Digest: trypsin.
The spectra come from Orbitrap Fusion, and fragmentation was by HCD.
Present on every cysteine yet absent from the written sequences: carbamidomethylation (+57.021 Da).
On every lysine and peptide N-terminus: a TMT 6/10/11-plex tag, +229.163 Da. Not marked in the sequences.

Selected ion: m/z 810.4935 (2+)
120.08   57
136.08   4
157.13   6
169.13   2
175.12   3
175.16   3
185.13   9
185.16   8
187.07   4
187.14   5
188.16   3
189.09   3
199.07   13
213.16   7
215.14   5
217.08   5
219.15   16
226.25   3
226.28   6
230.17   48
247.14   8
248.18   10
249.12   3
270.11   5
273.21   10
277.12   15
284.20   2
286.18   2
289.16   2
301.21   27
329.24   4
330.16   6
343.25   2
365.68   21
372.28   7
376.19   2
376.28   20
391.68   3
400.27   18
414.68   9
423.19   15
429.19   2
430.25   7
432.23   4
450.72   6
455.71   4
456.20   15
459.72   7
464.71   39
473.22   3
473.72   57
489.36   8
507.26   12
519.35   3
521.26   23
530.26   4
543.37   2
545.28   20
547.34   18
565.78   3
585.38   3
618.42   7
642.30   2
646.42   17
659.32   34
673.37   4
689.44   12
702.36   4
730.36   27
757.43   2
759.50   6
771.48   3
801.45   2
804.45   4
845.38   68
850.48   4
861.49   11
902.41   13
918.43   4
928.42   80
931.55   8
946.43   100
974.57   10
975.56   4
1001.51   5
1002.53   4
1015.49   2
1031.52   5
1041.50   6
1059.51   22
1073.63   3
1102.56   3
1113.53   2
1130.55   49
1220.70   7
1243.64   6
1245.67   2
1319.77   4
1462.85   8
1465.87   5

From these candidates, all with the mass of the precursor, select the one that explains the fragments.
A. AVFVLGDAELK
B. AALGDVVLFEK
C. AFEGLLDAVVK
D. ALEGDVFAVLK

Candidate A, AVFVLGDAELK. Compare the matched b and y ions: 15 for A, 3 for B, 3 for C and 4 for D.

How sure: confident, 99%
Fragment matches: 120.08 (immonium F), 230.17 (tag ion), 273.21 (a1), 301.21 (b1), 372.28 (a2), 376.28 (y1), 400.27 (b2), 489.36 (y2), 519.35 (a3), 547.34 (b3), 618.42 (a4), 646.42 (b4), 689.44 (y4), 759.50 (b5), 804.45 (y5), 861.49 (y6), 931.55 (b7), 974.57 (y7), 1073.63 (y8), 1220.70 (y9), 1319.77 (y10)